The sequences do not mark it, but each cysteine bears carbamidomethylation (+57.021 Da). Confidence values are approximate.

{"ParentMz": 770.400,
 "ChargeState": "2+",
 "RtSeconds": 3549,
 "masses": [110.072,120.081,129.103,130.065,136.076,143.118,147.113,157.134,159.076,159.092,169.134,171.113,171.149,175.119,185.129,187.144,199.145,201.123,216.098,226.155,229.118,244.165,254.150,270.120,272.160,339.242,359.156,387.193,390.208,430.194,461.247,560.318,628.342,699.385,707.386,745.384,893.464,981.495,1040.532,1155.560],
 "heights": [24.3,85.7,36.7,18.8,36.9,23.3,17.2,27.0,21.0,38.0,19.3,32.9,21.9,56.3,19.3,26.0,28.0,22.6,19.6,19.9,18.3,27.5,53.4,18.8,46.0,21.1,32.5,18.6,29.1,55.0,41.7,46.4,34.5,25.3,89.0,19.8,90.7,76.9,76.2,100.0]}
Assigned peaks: {"y1": 175.119, "y4": 390.208, "y5": 461.247, "y6": 560.318, "y7": 707.386, "y8": 893.464, "y9": 1040.532, "y10": 1155.560, "b2": 171.113, "b3": 272.160, "b3-H2O": 254.150, "a2": 143.118, "a3": 244.165, "GT internal": 159.076, "ID-CO internal": 201.123, "GGT internal": 216.098, "ID internal": 229.118, "immonium F": 120.081, "immonium W": 159.092}
Interpretation: LGTIDFWFVAGGTR (confidence 0.99)
Mods: none
Monoisotopic mass: 1538.7882 Da
Share of listed intensity explained: 61%
Taxon: Frankia alni
Observed mass: 1538.785 Da

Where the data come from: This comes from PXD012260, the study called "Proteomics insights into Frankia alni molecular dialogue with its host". Species: Frankia alni ACN14a. The sample: strain: ACN14a. Digestion protease: trypsin. Acquisition instrument: Q Exactive.